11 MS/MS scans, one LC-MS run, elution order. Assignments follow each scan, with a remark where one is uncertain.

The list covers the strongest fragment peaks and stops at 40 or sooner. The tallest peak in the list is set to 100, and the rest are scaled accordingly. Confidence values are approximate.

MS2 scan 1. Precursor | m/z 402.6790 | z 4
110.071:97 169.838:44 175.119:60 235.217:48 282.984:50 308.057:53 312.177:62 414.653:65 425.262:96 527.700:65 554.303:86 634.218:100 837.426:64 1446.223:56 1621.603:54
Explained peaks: 110.071 = Imm-H; 175.119 = y1; 312.177 = y2; 414.653 = b7^2+; 425.262 = y3; 527.700 = b9^2+; 554.303 = y4; 634.218 = b5; 837.426 = y7
Shortlist:
1. HEDHDHGPEELHR, confident, 99%

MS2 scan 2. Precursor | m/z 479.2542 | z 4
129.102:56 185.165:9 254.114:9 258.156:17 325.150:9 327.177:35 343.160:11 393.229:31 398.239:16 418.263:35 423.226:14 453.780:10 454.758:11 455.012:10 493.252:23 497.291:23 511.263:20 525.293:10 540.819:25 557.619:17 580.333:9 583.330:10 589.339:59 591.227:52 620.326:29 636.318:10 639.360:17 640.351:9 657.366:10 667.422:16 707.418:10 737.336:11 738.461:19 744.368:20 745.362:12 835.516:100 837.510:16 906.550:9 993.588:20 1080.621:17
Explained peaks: 129.102 = y1-18; 258.156 = b2; 327.177 = b3-98; 343.160 = internal-PSSA; 393.229 = y12^3+; 398.239 = y4; 418.263 = y8^2+; 453.780 = y9^2+; 454.758 = parent-98^4+; 455.012 = parent-98^4+ isotope; 497.291 = y10^2+; 511.263 = b5-98; 540.819 = y11^2+; 557.619 = b16^3+; 580.333 = y12-18^2+; 589.339 = y12^2+; 591.227 = b5-18; 639.360 = b6-98; 667.422 = y6; 737.336 = b6; 738.461 = y7; 835.516 = y8; 906.550 = y9; 993.588 = y10; 1080.621 = y11
Shortlist:
1. RTS[Phospho]PSKPSSAPALRPGPK, probable, 95%

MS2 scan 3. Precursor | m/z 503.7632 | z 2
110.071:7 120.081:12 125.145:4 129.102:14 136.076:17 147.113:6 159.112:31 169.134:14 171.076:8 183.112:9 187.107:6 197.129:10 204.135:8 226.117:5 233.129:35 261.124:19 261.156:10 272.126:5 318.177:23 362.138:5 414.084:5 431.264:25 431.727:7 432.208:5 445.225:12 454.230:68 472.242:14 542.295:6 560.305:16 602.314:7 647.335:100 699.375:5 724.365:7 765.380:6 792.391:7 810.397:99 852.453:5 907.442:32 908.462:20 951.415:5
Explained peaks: 136.076 = Imm-Y; 169.134 = a2; 187.107 = y1-17; 197.129 = b2; 204.135 = y1; 233.129 = internal-PY-28; 261.124 = internal-PY; 261.156 = y2; 318.177 = y3; 431.264 = y4; 445.225 = y8-18^2+; 454.230 = y8^2+; 542.295 = y5-18; 560.305 = y5; 647.335 = y6; 792.391 = y7-18; 810.397 = y7; 907.442 = y8
Shortlist:
1. VPYSELGGK[Carbamidomethyl], possible, 60%
2. none of these, possible, 40%

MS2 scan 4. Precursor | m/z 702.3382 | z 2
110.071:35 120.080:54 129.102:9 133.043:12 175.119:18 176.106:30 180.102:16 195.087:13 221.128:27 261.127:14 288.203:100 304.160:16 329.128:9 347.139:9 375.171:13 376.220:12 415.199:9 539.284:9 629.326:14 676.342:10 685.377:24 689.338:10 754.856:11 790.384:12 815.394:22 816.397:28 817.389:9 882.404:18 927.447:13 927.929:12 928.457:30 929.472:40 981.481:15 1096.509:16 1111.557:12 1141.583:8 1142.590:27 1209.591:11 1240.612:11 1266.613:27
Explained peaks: 110.071 = Imm-H; 120.080 = Imm-F; 133.043 = Imm-C(cam); 175.119 = y1; 195.087 = b2; 882.404 = y7; 981.481 = y8; 1096.509 = y9; 1209.591 = y10; 1266.613 = y11
Shortlist:
1. HGLDVSAC[Carbamidomethyl]E[Methyl]VFR, likely, 70%
2. none of these, unlikely, 30%

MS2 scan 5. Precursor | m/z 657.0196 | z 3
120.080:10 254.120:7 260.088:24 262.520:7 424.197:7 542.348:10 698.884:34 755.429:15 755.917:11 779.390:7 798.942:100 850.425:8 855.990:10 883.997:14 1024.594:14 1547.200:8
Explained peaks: 260.088 = b3; 698.884 = y12^2+; 755.429 = y13^2+; 798.942 = y14^2+; 883.997 = y16^2+; 1024.594 = y9
Shortlist:
1. SN[Deamidated]GISISERPVNALQNLR, probable, 90%

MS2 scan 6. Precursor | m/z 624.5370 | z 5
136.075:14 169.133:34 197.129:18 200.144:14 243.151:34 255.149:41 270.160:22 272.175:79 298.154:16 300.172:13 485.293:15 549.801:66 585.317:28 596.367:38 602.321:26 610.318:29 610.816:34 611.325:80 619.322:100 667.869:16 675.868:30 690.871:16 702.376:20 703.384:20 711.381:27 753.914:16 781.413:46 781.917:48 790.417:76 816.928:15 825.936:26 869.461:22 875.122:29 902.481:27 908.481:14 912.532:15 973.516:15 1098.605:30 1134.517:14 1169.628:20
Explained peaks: 136.075 = Imm-Y; 169.133 = internal-PV-28; 197.129 = internal-PV; 243.151 = y4^2+; 255.149 = y2-17; 272.175 = y2; 300.172 = b2; 485.293 = y4; 610.318 = y11-18^2+; 610.816 = y11-17^2+; 619.322 = y11^2+; 675.868 = y12^2+; 690.871 = b12-17^2+; 702.376 = y13-18^2+; 711.381 = y13^2+; 781.413 = y15-18^2+; 781.917 = y15-18^2+ isotope; 790.417 = y15^2+; 816.928 = y16-18^2+; 825.936 = y16^2+; 875.122 = y25^3+
Shortlist:
1. WLPVSLRPVYADAAGTALP[Oxidation]AARPEDGRPR, unlikely, 15%
2. WLPVSLRPVYADAAGTALPAARP[Oxidation]EDGRPR, unlikely, 15%
3. none of these, likely, 70%
The peaks do not settle the modification site.

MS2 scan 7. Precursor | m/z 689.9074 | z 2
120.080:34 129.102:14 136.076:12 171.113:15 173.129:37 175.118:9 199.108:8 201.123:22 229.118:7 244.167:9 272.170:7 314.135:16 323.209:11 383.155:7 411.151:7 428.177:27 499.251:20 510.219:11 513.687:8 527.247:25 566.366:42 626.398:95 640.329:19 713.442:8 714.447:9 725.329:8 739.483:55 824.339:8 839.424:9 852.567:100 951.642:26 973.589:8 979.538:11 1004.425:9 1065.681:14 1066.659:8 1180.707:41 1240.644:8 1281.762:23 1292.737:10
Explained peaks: 171.113 = a2; 175.118 = y1; 199.108 = b2; 314.135 = b3; 411.151 = b4-17; 428.177 = b4; 499.251 = a5; 510.219 = b5-17; 527.247 = b5; 626.398 = y5; 640.329 = b6; 739.483 = y6; 852.567 = y7; 951.642 = y8; 1065.681 = y9; 1180.707 = y10; 1281.762 = y11
Shortlist:
1. PTDNVLIPQLIR, confident, 99%

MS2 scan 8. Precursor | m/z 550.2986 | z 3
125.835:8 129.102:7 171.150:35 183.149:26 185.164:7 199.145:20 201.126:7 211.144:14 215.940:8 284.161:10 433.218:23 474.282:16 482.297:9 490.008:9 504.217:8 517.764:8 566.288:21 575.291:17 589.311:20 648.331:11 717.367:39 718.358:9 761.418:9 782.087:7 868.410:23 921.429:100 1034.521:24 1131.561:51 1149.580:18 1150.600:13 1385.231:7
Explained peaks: -
Shortlist: no peptide assigned

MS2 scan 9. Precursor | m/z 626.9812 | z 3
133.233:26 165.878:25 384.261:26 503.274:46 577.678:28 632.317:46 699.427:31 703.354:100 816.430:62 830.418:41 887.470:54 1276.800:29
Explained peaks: 503.274 = y4; 632.317 = y5; 703.354 = y6; 887.470 = y8
Shortlist:
1. VC[Carbamidomethyl]M[Oxidation]LRNTTAIAEAWAR, probable, 90%

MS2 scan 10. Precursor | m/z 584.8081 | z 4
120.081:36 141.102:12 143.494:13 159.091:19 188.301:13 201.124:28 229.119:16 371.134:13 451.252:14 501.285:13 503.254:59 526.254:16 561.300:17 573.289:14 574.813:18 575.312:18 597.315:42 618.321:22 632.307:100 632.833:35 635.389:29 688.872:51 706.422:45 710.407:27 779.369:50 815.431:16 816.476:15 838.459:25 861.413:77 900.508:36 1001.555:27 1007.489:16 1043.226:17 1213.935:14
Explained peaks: 120.081 = Imm-F; 501.285 = y9^2+; 561.300 = b4; 574.813 = y10^2+; 575.312 = y10^2+ isotope; 618.321 = b5; 635.389 = y5; 688.872 = y12^2+; 706.422 = y6; 861.413 = b7; 900.508 = y8; 1001.555 = y9
Shortlist:
1. K[Carbamidomethyl]FDLGQDVIDFTGHALALYR, unlikely, 15%
2. [Carbamidomethyl]-KFDLGQDVIDFTGHALALYR, unlikely, 10%
3. KFD[Carbamidomethyl]LGQDVIDFTGHALALYR, unlikely, 5%
4. none of these, likely, 70%
The peaks do not settle the modification site.

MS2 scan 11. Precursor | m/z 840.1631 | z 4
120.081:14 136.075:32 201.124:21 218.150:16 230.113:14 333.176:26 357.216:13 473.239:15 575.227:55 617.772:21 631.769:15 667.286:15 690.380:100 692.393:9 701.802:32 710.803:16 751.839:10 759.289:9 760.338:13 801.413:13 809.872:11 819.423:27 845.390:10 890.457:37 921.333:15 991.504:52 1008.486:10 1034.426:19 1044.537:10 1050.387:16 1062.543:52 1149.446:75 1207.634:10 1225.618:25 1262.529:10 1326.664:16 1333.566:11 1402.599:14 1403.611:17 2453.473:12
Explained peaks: 120.081 = Imm-F; 136.075 = Imm-Y; 201.124 = a2; 218.150 = y2; 230.113 = internal-TQ; 333.176 = y3; 473.239 = internal-PFID; 575.227 = b9^2+; 631.769 = b10^2+; 667.286 = b11^2+; 690.380 = y6; 701.802 = b12-18^2+; 710.803 = b12^2+; 759.289 = b6; 760.338 = b13^2+; 801.413 = y7-18; 809.872 = b14^2+; 819.423 = y7; 845.390 = b15^2+; 890.457 = y8; 991.504 = y9; 1034.426 = b8; 1044.537 = y10-18; 1062.543 = y10; 1149.446 = b9; 1225.618 = y11; 1262.529 = b10; 1326.664 = y12; 1333.566 = b11; 1402.599 = b12-18; 1403.611 = b12-18 isotope
Shortlist:
1. VEN[Deamidated]HYDFQDIASVVALTQTYATAEPFIDAK, probable, 90%

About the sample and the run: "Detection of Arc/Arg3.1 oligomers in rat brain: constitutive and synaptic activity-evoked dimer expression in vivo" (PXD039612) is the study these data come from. The origin of the sample is Rattus norvegicus. Proteins were cut into peptides with trypsin. The instrument in this experiment was Orbitrap Exploris 480; ions were fragmented by HCD.